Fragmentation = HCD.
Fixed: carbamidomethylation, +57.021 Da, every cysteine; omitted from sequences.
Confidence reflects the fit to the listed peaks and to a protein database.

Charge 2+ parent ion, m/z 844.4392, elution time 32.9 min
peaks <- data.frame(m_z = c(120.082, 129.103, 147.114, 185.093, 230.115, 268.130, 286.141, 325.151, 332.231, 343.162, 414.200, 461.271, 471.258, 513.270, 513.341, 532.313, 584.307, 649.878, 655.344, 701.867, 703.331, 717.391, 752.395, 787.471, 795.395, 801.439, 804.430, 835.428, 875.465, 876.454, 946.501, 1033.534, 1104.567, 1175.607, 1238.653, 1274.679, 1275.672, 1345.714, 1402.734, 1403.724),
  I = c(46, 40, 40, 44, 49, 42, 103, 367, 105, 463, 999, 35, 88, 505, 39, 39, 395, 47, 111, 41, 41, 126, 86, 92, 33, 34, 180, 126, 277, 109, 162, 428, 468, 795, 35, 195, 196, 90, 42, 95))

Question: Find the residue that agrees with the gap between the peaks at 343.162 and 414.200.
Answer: The peaks are 71.038 apart, matching alanine (A) with residue mass 71.037.

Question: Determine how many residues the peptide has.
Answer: 19 residues in total.

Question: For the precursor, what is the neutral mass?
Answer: Neutral mass = 2 × (m/z − 1.00728) = 1686.864 Da.

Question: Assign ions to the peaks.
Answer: 147.114 y1 +K, 332.231 y3 +GK, 461.271 y4 +E, 532.313 y5 +A, 717.391 y7 +GQ, 804.430 y8 +S, 875.465 y9 +A, 946.501 y10 +A, 1033.534 y11 +S, 1104.567 y12 +A, 1175.607 y13 +A, 1274.679 y14 +V, 1345.714 y15 +A, 1402.734 y16 +G, 701.867 y16(2+), 752.395 y17(2+) +T, 185.093 b2 +(ac)-AA, 286.141 b3 +T, 343.162 b4 +G, 414.200 b5 +A, 513.270 b6 +V, 584.307 b7 +A, 655.344 b8 +A, 129.103 y1-H2O, 268.130 b3-H2O, 325.151 b4-H2O, 795.395 b10-H2O, 835.428 precursor-H2O(2+), 230.115 int. ATG, 1275.672 y14 iso1

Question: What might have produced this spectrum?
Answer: (ac)-AATGAVAASAASGQAEGKK - very high, 99%

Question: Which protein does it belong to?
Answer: SAFB-like transcription modulator (SLTM, Q9NWH9), residues 3 to 21.